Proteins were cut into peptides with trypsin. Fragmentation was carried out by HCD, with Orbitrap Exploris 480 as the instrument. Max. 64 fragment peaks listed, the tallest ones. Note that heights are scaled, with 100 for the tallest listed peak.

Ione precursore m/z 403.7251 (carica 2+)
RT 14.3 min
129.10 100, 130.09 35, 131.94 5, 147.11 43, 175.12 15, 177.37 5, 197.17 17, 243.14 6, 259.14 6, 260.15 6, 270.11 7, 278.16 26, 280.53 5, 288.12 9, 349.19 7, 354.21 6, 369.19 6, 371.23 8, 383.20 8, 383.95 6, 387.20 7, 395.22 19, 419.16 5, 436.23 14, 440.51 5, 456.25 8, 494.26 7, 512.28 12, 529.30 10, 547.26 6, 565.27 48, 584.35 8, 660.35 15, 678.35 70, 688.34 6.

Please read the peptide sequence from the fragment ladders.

Converting the precursor at m/z 403.7251 (2+) to neutral mass gives 805.436 Da.

Here is the y series, read from the C-terminus and starting from water plus a proton (19.018):
y1 147.11: +128.09 = K
y2 278.16: +131.05 = M
y3 349.19: +71.03 = A
y4 436.23: +87.04 = S
y5 565.27: +129.04 = E
y6 678.35: +113.08 = L/I
The whole peptide (MH+) lies 128.09 above the last y ion, matching K

b series (read from the N-terminus; start 1.007, a proton):
b? 371.23: +370.22 = residues not identified by this step
b? 529.30: +158.07 = possibly A + S, or G + T (order not shown)
b? 660.35: +131.05 = M
What is left from the last b ion to MH+ less water: 128.08 = K

The peptide matched here is KLESAMK; its mass is calculated as 805.437 Da. Note that the steps do not separate L from I.

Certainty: firm, 99%
Fragment ions:
- y1-H2O, 129.10
- y6, 678.35
- y5, 565.27
- y1, 147.11
- y1-NH3, 130.09
- y2, 278.16
- prec-NH3++, 395.22
- b6, 660.35
- y4, 436.23
- b5-NH3, 512.28
- b5, 529.30
- internal ESA, 288.12
- b3, 371.23
- y3, 349.19
- internal ESA-H2O, 270.11
- y2-H2O, 260.15
- y5-H2O, 547.26
- internal LE, 243.14
- b3-NH3, 354.21
- internal ESAM, 419.16